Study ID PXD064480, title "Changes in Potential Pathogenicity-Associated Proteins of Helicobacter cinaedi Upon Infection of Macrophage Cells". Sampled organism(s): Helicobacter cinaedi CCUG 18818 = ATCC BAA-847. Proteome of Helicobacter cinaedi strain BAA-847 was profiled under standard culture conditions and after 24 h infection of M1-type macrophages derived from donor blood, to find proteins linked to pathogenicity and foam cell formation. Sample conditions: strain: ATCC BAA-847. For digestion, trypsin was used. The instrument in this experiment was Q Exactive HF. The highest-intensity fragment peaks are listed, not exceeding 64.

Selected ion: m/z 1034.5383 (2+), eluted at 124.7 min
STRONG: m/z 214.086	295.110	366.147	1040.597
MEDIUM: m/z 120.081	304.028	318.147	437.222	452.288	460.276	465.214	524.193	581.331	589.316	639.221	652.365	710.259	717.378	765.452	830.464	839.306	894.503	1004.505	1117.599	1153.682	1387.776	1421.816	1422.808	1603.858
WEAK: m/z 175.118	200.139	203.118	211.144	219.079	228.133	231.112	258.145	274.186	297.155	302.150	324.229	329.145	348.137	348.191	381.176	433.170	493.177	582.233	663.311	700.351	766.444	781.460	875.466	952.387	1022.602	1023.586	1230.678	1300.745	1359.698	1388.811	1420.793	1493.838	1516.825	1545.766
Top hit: FM[Oxidation]AVSESFIPLLQEALEK (prob. 99%)
Chemical formula: C95H150N20O29S
Calculated monoisotopic mass: 2067.0598 Da
Backbone bonds with an ion: 12 of 17
Assignments: 120.081 is imm. F, 211.144 is internal-IP, 219.079 is internal-M[Oxidation]A, 231.112 is b2-CH4SO, 258.145 is y2-H2O, 295.110 is b2, 302.150 is b3-CH4SO, 318.147 is internal-M[Oxidation]AV, 324.229 is internal-IPL, 329.145 is internal-QEA, 348.137 is b3-H2O, 348.191 is internal-SFI, 366.147 is b3, 437.222 is a4, 452.288 is internal-PLLQ, 460.276 is y4, 465.214 is b4, 581.331 is internal-PLLQE, 589.316 is y5, 652.365 is internal-PLLQEA, 700.351 is y6-NH3, 717.378 is y6, 830.464 is y7, 1040.597 is y9, 1153.682 is y10, 1300.745 is y11, 1387.776 is y12, 1516.825 is y13, 1603.858 is y14